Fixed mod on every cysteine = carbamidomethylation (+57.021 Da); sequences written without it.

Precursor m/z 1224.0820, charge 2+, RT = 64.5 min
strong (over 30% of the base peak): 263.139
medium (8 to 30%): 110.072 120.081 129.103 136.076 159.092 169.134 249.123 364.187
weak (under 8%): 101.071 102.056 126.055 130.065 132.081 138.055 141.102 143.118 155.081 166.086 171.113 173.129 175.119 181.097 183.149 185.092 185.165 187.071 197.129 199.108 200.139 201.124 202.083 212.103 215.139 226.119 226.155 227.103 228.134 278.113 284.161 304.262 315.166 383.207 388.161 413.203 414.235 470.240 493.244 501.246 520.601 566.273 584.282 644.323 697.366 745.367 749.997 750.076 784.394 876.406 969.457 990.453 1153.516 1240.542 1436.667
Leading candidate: KVADETTMNYSPVWSNIFTPF (0.99)
PTMs: none; Mass error: -0.8 ppm; Matched intensity: 72%; Bonds covered: 11 of 20; Neutral mass: 2446.149 Da; Cleavage: one end was not made by the enzyme; Order taken from the database: K1-D4, E5-T6, P12-V13, W14-F18
Explained peaks:
166.086  y1 +F
263.139  y2 +P
364.187  y3 +T
414.235  b4
644.323  b6 +ET
745.367  b7 +T
876.406  b8 +M
990.453  b9 +N
1153.516  b10 +Y
1240.542  b11 +S
1436.667  b13 +PV
493.244  y4-H2O
143.118  VA-CO internal
169.134  PV-CO internal
171.113  VA internal
181.097  TP-H2O internal
185.092  SP internal
187.071  AD internal
197.129  PV internal
199.108  TP internal
200.139  NI-CO internal
202.083  SN internal
228.134  NI internal
249.123  FT internal
278.113  NY internal
284.161  SPV internal
315.166  SNI internal
383.207  PVW internal
388.161  WSN internal
470.240  SPVW internal
501.246  WSNI internal
584.282  PVWSN internal
697.366  PVWSNI internal
102.056  E immonium
120.081  F immonium
136.076  Y immonium
159.092  W immonium

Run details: The sample material stems from Macrostomum lignano. Sample details: strain: DV1. The proteins were cleaved with trypsin. Peptides were fragmented with HCD and the spectra were recorded on Q Exactive.